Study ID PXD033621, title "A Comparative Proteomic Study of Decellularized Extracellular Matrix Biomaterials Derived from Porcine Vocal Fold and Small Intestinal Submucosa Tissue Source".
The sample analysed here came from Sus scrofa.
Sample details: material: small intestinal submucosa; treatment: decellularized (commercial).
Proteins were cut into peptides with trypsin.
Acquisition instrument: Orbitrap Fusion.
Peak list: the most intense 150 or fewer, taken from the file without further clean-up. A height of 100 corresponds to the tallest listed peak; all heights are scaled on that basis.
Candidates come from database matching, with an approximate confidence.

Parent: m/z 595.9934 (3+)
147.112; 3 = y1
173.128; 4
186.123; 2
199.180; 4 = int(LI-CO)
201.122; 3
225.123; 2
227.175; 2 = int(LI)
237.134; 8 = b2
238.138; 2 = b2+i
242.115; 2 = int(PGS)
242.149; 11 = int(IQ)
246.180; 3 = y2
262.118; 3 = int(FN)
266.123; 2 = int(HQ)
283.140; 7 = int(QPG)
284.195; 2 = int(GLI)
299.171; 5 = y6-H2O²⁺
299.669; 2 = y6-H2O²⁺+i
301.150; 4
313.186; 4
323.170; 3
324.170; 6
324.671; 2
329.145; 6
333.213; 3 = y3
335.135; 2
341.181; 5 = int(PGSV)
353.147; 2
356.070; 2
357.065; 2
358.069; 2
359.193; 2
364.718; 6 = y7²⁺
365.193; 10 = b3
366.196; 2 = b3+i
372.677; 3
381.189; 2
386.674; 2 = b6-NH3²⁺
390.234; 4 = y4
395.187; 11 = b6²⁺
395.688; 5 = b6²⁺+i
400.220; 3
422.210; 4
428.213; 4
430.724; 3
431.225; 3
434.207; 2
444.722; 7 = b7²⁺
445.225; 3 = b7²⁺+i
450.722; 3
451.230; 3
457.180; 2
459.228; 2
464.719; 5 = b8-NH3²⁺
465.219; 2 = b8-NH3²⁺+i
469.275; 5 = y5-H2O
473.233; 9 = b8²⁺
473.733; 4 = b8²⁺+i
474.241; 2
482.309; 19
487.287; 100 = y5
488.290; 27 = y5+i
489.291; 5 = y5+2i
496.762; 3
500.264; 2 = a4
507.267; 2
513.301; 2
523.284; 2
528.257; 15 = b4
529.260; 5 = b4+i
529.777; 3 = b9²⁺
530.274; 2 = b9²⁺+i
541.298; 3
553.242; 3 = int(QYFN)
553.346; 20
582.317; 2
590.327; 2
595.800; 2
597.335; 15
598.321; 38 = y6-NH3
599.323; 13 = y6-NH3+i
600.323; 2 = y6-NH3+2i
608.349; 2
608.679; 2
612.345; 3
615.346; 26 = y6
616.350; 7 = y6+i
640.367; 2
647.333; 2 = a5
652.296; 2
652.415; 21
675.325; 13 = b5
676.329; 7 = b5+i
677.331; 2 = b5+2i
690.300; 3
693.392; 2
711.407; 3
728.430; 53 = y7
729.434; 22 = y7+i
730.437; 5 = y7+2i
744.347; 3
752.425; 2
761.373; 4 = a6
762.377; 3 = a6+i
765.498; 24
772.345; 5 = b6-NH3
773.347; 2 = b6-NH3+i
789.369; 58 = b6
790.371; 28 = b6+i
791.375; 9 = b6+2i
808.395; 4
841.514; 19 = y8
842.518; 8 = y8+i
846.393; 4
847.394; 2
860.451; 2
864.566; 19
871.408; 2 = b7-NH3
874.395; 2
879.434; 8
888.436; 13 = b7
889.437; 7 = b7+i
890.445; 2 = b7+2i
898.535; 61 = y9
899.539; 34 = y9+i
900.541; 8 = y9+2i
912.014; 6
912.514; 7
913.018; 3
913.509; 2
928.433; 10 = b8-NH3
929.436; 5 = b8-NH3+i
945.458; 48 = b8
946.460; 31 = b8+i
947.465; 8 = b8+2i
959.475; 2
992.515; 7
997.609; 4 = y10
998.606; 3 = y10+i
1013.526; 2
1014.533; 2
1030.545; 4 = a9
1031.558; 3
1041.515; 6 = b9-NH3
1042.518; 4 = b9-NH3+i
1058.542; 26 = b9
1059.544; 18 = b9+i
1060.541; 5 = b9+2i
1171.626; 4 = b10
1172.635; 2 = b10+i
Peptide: VHQYFNVGLIQPGSVK, probability 0.99
Calculated mass: 1784.9574 Da
Explained intensity: 76%
Cleavages seen: 14 of 15
Stretches of unproven order: V1-H2